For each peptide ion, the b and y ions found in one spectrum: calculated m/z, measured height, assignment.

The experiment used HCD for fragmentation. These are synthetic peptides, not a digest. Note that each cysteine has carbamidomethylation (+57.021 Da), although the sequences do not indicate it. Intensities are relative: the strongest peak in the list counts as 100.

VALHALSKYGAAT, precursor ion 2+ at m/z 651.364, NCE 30
120.066 36 y1
171.113 23 b2
191.103 8 y2
284.197 4 b3
421.256 35 b4
482.225 5 y5
492.293 37 b5
509.769 100 y10^2+
520.798 3 b10^2+
556.317 17 b11^2+
566.311 29 y11^2+
591.835 34 b12^2+
601.830 16 y12^2+
605.377 23 b6
610.320 7 y6
692.409 13 b7
697.352 21 y7
810.436 29 y8
820.504 5 b8
881.473 47 y9
983.567 4 b9
1018.532 16 y10
1111.626 5 b11

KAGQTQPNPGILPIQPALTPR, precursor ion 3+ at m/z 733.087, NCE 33
175.119 15 y1
200.139 1 b2
272.172 9 y2
327.700 5 y6^2+
356.193 2 b7^2+
373.219 8 y3
385.219 2 b4
413.214 7 b8^2+
461.741 4 b9^2+
486.303 3 y4
490.251 16 b10^2+
496.798 14 y9^2+
546.793 5 b11^2+
553.340 7 y10^2+
557.341 5 y5
603.336 2 b12^2+
614.326 20 b6
654.393 74 y6
686.919 1 y13^2+
711.378 2 b7
782.452 24 y7
825.421 23 b8
895.536 10 y8
979.496 25 b10
992.589 100 y9
1092.580 18 b11
1105.673 11 y10
1205.664 10 b12
1218.757 1 y11

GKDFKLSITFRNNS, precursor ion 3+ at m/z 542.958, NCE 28
106.050 6 y1
186.124 34 b2
301.151 11 b3
345.203 12 b6^2+
369.680 13 y6^2+
388.719 9 b7^2+
445.261 11 b8^2+
448.219 10 b4
490.237 16 y4
495.785 5 b9^2+
576.314 14 b5
590.328 10 y10^2+
637.305 45 y5
663.862 19 y11^2+
689.398 10 b6
704.391 7 b12^2+
721.375 87 y12^2+
738.353 100 y6
761.412 16 b13^2+
776.430 9 b7
851.437 21 y7
938.469 27 y8
1051.553 12 y9

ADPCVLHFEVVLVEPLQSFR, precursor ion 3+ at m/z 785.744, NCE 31
175.119 4 y1
187.071 4 b2
322.187 2 y2
374.211 18 y6^2+
409.219 7 y3
535.242 6 b9^2+
537.278 10 y4
543.223 2 b5
584.776 17 b10^2+
634.311 11 b11^2+
650.362 6 y5
656.307 2 b6
690.853 3 b12^2+
747.415 100 y6
793.366 3 b7
876.457 47 y7
940.435 5 b8
975.526 42 y8
1069.477 14 b9
1085.080 3 y18^2+
1088.610 19 y9
1168.546 29 b10
1187.678 6 y10
1267.614 26 b11
1286.747 1 y11
1380.698 9 b12
1479.766 2 b13

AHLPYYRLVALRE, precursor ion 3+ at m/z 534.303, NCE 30
209.103 50 b2
322.187 24 b3
488.283 1 y4
591.835 2 y9^2+
640.362 100 y10^2+
696.904 56 y11^2+
765.433 1 y12^2+

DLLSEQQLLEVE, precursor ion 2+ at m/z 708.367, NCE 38
148.060 100 y1
229.118 71 b2
247.129 59 y2
342.202 28 b3
376.171 2 y3
429.234 9 b4
558.277 9 b5
686.336 9 b6
814.394 20 b7
927.478 13 b8

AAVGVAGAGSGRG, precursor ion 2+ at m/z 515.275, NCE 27
143.081 8 b2
242.150 10 b3
289.162 3 y3
299.171 36 b4
316.659 2 y8^2+
366.193 2 y9^2+
376.194 4 y4
394.704 2 y10^2+
398.240 20 b5
433.215 20 y5
444.238 18 y11^2+
469.277 10 b6
479.757 1 y12^2+
504.252 11 y6
526.298 2 b7
561.274 70 y7
597.336 2 b8
632.311 100 y8
731.379 14 y9
788.401 57 y10
887.469 7 y11

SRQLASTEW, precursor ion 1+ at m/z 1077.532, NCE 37
205.097 15 y1
244.140 100 b2
334.140 12 y2
372.199 35 b3
485.283 15 b4
556.320 15 b5
744.400 24 b7
873.442 44 b8

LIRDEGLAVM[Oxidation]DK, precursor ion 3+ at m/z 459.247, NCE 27
147.113 3 y1
227.175 2 b2
249.655 1 b4^2+
254.625 5 y4^2+
262.140 8 y2
290.144 12 y5^2+
314.177 1 b5^2+
342.687 6 b6^2+
346.686 3 y6^2+
383.277 2 b3
399.229 2 b7^2+
409.175 33 y3
498.303 4 b4
508.244 50 y4
575.282 27 y10^2+
579.281 90 y5
627.346 8 b5
631.824 27 y11^2+
684.367 100 b6
692.365 5 y6
749.386 3 y7
797.452 28 b7
868.489 7 b8

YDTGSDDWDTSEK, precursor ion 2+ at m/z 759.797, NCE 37
147.113 31 y1
276.155 20 y2
279.098 100 b2
363.187 57 y3
380.145 9 b3
464.235 94 y4
579.262 63 y5
765.341 54 y6
880.368 34 y7
995.395 26 y8
1082.427 23 y9
1139.449 34 y10
1240.496 20 y11
1355.523 9 y12